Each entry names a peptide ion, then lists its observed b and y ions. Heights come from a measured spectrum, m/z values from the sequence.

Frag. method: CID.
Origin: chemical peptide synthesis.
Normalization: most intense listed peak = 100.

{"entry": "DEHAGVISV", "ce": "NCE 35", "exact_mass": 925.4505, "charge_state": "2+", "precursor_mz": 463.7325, "peakList": [[205.118, 51.4, "y2"], [227.090, 3.8, "b4^2"], [245.077, 31.6, "b2"], [305.135, 0.8, "b6^2"], [318.202, 17.1, "y3"], [382.136, 9.3, "b3"], [405.193, 75.1, "b8^2"], [406.219, 12.1, "y8^2"], [417.271, 8.6, "y4"], [453.173, 2.7, "b4"], [474.292, 2.1, "y5"], [510.194, 2.7, "b5"], [545.329, 3.5, "y6"], [609.263, 29.5, "b6"], [682.388, 3.1, "y7"], [722.347, 100.0, "b7"], [809.379, 36.4, "b8"], [811.431, 1.0, "y8"]]}

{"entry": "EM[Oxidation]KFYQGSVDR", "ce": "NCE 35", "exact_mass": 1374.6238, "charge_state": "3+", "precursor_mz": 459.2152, "peakList": [[145.577, 0.8, "y2^2"], [175.119, 8.4, "y1"], [195.111, 3.8, "y3^2"], [203.094, 0.7, "b3^2"], [238.627, 3.1, "y4^2"], [267.138, 7.0, "y5^2"], [277.085, 5.7, "b2"], [290.146, 12.5, "y2"], [331.167, 9.1, "y6^2"], [358.160, 13.2, "b5^2"], [389.214, 21.4, "y3"], [405.180, 4.5, "b3"], [422.189, 7.6, "b6^2"], [450.700, 26.3, "b7^2"], [476.246, 24.6, "y4"], [486.233, 3.3, "y8^2"], [494.216, 1.0, "b8^2"], [533.268, 100.0, "y5"], [543.750, 2.7, "b9^2"], [550.280, 15.2, "y9^2"], [552.249, 2.1, "b4"], [601.263, 11.8, "b10^2"], [623.798, 6.5, "y10^2"], [661.326, 5.4, "y6"], [715.312, 5.9, "b5"], [824.390, 0.2, "y7"], [843.371, 0.4, "b6"], [900.392, 0.2, "b7"], [971.458, 0.3, "y8"], [987.424, 0.1, "b8"]]}

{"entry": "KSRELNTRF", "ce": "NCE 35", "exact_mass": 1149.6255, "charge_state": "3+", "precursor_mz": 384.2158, "peakList": [[166.086, 1.7, "y1"], [186.621, 0.1, "b3^2"], [212.121, 0.1, "y3^2"], [216.134, 0.1, "b2"], [251.143, 0.9, "b4^2"], [269.143, 0.4, "y4^2"], [307.685, 1.4, "b5^2"], [322.187, 0.4, "y2"], [325.685, 0.4, "y5^2"], [364.706, 2.0, "b6^2"], [390.206, 0.1, "y6^2"], [415.230, 0.1, "b7^2"], [423.235, 2.9, "y3"], [468.257, 3.7, "y7^2"], [493.281, 1.2, "b8^2"], [501.278, 0.4, "b4"], [511.773, 100.0, "y8^2"], [537.278, 4.4, "y4"], [614.362, 0.1, "b5"], [650.362, 1.3, "y5"], [728.405, 0.1, "b6"], [779.405, 0.2, "y6"]]}

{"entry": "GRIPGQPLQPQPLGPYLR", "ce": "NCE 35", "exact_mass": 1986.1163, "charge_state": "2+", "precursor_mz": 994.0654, "peakList": [[288.203, 0.5, "y2"], [327.214, 4.7, "b3"], [424.267, 1.0, "b4"], [451.266, 1.9, "y3"], [474.275, 0.8, "b9^2"], [481.288, 4.8, "b5"], [520.798, 1.3, "y9^2"], [548.319, 9.2, "y4"], [584.827, 0.8, "y10^2"], [605.341, 17.9, "y5"], [609.347, 19.6, "b6"], [635.357, 1.9, "b12^2"], [641.369, 7.7, "y11^2"], [706.399, 3.2, "b7"], [718.425, 3.3, "y6"], [720.410, 2.5, "b14^2"], [753.925, 3.3, "y13^2"], [782.436, 2.2, "y14^2"], [815.477, 41.4, "y7"], [819.484, 15.9, "b8"], [830.962, 18.2, "y15^2"], [850.468, 3.4, "b16^2"], [887.504, 8.6, "y16^2"], [943.536, 6.4, "y8"], [947.542, 58.2, "b9"], [1040.589, 100.0, "y9"], [1044.595, 4.1, "b10"], [1168.647, 14.6, "y10"], [1172.653, 44.8, "b11"], [1269.706, 2.4, "b12"], [1281.731, 7.4, "y11"], [1378.784, 98.5, "y12"], [1382.790, 25.6, "b13"], [1439.812, 22.2, "b14"], [1506.843, 3.2, "y13"], [1536.865, 0.7, "b15"], [1563.864, 7.3, "y14"], [1660.917, 44.5, "y15"], [1699.928, 3.1, "b16"], [1774.001, 10.7, "y16"], [1813.012, 20.0, "b17"]]}

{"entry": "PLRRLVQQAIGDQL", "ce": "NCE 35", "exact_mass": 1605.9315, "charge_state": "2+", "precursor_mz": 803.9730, "peakList": [[260.160, 0.1, "y2"], [367.245, 0.3, "b3"], [375.187, 0.1, "y3"], [432.209, 0.7, "y4"], [432.282, 0.7, "b7^2"], [496.312, 0.9, "b8^2"], [523.346, 2.9, "b4"], [531.830, 1.1, "b9^2"], [545.293, 0.7, "y5"], [588.372, 1.1, "b10^2"], [616.330, 1.2, "y6"], [616.883, 1.2, "b11^2"], [636.430, 0.4, "b5"], [674.396, 100.0, "b12^2"], [698.905, 0.9, "y12^2"], [735.499, 0.5, "b6"], [738.426, 4.5, "b13^2"], [744.389, 0.3, "y7"], [755.447, 0.2, "y13^2"], [863.557, 0.5, "b7"], [872.447, 0.2, "y8"], [971.516, 0.1, "y9"], [991.616, 0.3, "b8"], [1062.653, 0.2, "b9"], [1084.600, 0.1, "y10"], [1175.737, 0.1, "b10"], [1232.759, 0.1, "b11"], [1240.701, 0.7, "y11"], [1347.786, 0.1, "b12"], [1396.802, 0.1, "y12"]]}

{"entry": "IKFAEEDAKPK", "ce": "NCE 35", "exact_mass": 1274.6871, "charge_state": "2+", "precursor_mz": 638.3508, "peakList": [[242.186, 15.3, "b2"], [244.166, 19.7, "y2"], [344.187, 0.2, "y6^2"], [372.261, 3.5, "y3"], [389.255, 11.9, "b3"], [408.709, 1.0, "y7^2"], [443.298, 23.4, "y4"], [444.227, 5.5, "y8^2"], [452.724, 0.4, "b8^2"], [460.292, 3.7, "b4"], [517.761, 14.1, "y9^2"], [558.325, 9.3, "y5"], [581.809, 26.0, "y10^2"], [589.334, 8.8, "b5"], [687.367, 15.9, "y6"], [718.377, 4.7, "b6"], [816.410, 17.6, "y7"], [833.404, 30.9, "b7"], [887.447, 32.8, "y8"], [904.441, 9.0, "b8"], [1032.536, 39.9, "b9"], [1034.515, 100.0, "y9"], [1129.589, 0.5, "b10"]]}

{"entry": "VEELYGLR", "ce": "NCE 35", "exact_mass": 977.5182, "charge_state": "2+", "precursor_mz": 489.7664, "peakList": [[175.119, 3.0, "y1"], [229.118, 38.0, "b2"], [254.648, 0.5, "y4^2"], [288.203, 4.5, "y2"], [311.190, 0.3, "y5^2"], [345.224, 26.9, "y3"], [358.161, 15.7, "b3"], [375.711, 0.9, "y6^2"], [440.232, 2.7, "y7^2"], [471.245, 19.4, "b4"], [508.288, 43.5, "y4"], [621.372, 23.8, "y5"], [634.308, 11.1, "b5"], [691.330, 2.9, "b6"], [750.414, 100.0, "y6"], [804.414, 3.3, "b7"], [879.457, 7.7, "y7"]]}

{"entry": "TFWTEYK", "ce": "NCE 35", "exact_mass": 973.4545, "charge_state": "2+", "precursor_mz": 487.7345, "peakList": [[147.113, 0.5, "y1"], [249.123, 28.0, "b2"], [310.176, 4.7, "y2"], [363.676, 1.8, "y5^2"], [435.203, 3.6, "b3"], [437.211, 1.6, "y6^2"], [439.219, 1.6, "y3"], [536.250, 0.9, "b4"], [540.266, 8.5, "y4"], [665.293, 2.0, "b5"], [726.346, 100.0, "y5"], [828.356, 1.2, "b6"], [873.414, 1.1, "y6"]]}

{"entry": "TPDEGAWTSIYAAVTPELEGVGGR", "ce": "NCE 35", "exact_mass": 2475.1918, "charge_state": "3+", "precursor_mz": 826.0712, "peakList": [[232.140, 0.6, "y2"], [289.162, 5.1, "y3"], [314.135, 0.6, "b3"], [344.193, 0.1, "y7^2"], [388.230, 2.3, "y4"], [443.177, 0.9, "b4"], [445.252, 13.4, "y5"], [457.241, 15.6, "y9^2"], [500.199, 1.0, "b5"], [507.764, 7.5, "y10^2"], [557.299, 2.6, "y11^2"], [571.236, 5.9, "b6"], [574.294, 5.7, "y6"], [592.817, 2.2, "y12^2"], [628.336, 2.8, "y13^2"], [687.378, 5.9, "y7"], [757.315, 5.5, "b7"], [766.409, 2.6, "y15^2"], [858.363, 6.4, "b8"], [860.449, 2.2, "y17^2"], [913.474, 100.0, "y9"], [945.395, 7.6, "b9"], [953.489, 2.1, "y18^2"], [989.007, 1.1, "y19^2"], [1014.521, 50.2, "y10"], [1017.518, 2.6, "y20^2"], [1058.479, 8.0, "b10"], [1113.590, 10.6, "y11"], [1139.553, 0.9, "y22^2"], [1184.627, 3.7, "y12"], [1188.079, 0.3, "y23^2"], [1221.542, 3.5, "b11"], [1255.664, 0.9, "y13"], [1292.579, 4.9, "b12"], [1363.616, 10.2, "b13"], [1418.727, 0.4, "y14"], [1462.685, 14.4, "b14"], [1531.812, 0.2, "y15"], [1563.733, 6.0, "b15"]]}